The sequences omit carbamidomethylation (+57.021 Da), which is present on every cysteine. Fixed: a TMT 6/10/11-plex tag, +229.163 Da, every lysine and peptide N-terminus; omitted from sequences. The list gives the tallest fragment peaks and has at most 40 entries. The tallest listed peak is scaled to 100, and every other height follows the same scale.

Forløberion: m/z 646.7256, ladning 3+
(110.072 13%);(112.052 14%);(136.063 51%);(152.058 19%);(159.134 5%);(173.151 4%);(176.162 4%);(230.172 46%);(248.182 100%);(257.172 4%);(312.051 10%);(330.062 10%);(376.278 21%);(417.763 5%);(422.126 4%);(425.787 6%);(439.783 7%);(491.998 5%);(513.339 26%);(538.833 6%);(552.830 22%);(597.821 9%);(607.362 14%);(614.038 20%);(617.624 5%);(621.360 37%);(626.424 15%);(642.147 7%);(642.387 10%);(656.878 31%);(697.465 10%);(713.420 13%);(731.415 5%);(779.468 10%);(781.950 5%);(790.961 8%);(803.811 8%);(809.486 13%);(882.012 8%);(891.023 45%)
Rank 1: QKYPEHAIHK (confidence 99%)
Molecular formula: C81[13C]12H147N20[15N]3O21
Backbone bonds with an ion: 6 of 9
Organism: Homo sapiens
Neutral mass: 1937.155 Da
Order taken from the database: Q1-Y3, P4-E5
Assigned peaks:
(110.072 13%) (imm. H);(112.052 14%) (unassigned);(136.063 51%) (unassigned);(152.058 19%) (unassigned);(159.134 5%) (unassigned);(173.151 4%) (unassigned);(176.162 4%) (unassigned);(230.172 46%) (whole tag);(248.182 100%) (unassigned);(257.172 4%) (y2^2);(312.051 10%) (unassigned);(330.062 10%) (unassigned);(376.278 21%) (y1);(417.763 5%) (y5^2);(422.126 4%) (unassigned);(425.787 6%) (unassigned);(439.783 7%) (b3^2);(491.998 5%) (unassigned);(513.339 26%) (y2);(538.833 6%) (unassigned);(552.830 22%) (b5^2);(597.821 9%) (unassigned);(607.362 14%) (unassigned);(614.038 20%) (unassigned);(617.624 5%) (unassigned);(621.360 37%) (b6^2);(626.424 15%) (y3);(642.147 7%) (unassigned);(642.387 10%) (unassigned);(656.878 31%) (b7^2);(697.465 10%) (y4);(713.420 13%) (b8^2);(731.415 5%) (unassigned);(779.468 10%) (unassigned);(781.950 5%) (b9^2);(790.961 8%) (unassigned);(803.811 8%) (unassigned);(809.486 13%) (unassigned);(882.012 8%) (unassigned);(891.023 45%) (unassigned)

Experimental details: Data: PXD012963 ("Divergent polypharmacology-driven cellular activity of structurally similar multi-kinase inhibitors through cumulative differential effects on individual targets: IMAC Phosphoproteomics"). Sampled organism(s): Homo sapiens. The study compares two structurally related multi-kinase inhibitors, foretinib and cabozantinib, in lung cancer cells to explain their different anticancer activity. This dataset holds IMAC phosphoproteomics of H1155 cells treated with either drug or DMSO in duplicate, with all six samples combined in one TMT 6-plex pool and split into fractions. Conditions of this sample: strain: NCI-H1155; material: cells; health: lung cancer cell line; dose: 1 µM; time: 3 h; extract: IMAC phosphopeptide enrichment; tmt channels: DMSO vehicle, foretinib, cabozantinib (duplicates each). Digestion protease: trypsin. Spectra were acquired on Q Exactive.